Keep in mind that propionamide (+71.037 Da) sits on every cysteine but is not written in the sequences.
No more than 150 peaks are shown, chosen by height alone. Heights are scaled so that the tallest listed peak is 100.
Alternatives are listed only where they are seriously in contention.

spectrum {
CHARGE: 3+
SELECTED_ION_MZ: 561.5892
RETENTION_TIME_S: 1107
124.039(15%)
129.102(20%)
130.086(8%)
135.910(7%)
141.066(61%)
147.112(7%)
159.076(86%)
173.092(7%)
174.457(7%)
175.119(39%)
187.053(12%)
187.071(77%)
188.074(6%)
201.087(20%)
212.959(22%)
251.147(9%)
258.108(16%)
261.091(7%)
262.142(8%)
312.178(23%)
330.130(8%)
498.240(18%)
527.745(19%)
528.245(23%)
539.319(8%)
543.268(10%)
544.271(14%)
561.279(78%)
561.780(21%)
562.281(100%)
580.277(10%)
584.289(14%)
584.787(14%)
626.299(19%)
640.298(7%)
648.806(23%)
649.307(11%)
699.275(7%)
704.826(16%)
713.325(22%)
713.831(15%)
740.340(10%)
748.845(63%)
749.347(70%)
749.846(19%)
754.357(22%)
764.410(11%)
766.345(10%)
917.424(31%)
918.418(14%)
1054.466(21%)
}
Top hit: GEAEELHYQQGEHR
Confidence in the match: almost certain
Modifications: none | Error: +0.8 ppm | Share of listed intensity explained: 61% | Cleavages seen: 11 of 13 | Species: Bos taurus | Specificity: one end was not made by the enzyme | Residues the ladder does not order: G1-E2, G11-E12
Fragment ions: [(159.076, "a2"), (173.092, "internal EA-CO"), (175.119, "y1"), (187.071, "b2"), (188.074, "b2 isotope"), (201.087, "internal EA"), (251.147, "internal LH"), (258.108, "b3"), (312.178, "y2"), (330.130, "internal EAE"), (498.240, "y4"), (527.745, "y8 2+"), (528.245, "y8 2+ isotope"), (584.289, "y9 2+"), (584.787, "y9 2+ isotope"), (626.299, "y5"), (640.298, "y10-NH3 2+"), (648.806, "y10 2+"), (649.307, "y10 2+ isotope"), (713.325, "y11 2+"), (713.831, "y11 2+ isotope"), (740.340, "y12-NH3 2+"), (748.845, "y12 2+"), (749.347, "y12 2+ isotope"), (749.846, "y12 2+ 2nd isotope"), (754.357, "y6"), (766.345, "b7"), (917.424, "y7"), (1054.466, "y8")]

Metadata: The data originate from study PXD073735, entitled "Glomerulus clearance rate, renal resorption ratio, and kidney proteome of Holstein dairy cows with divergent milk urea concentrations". Sample organism: Bos taurus. The sample: strain: German Holstein; material: kidney cortex and medulla; medium: total mixed ration, 15% crude protein. The proteins underwent trypsin digestion. MS instrument: Q Exactive HF.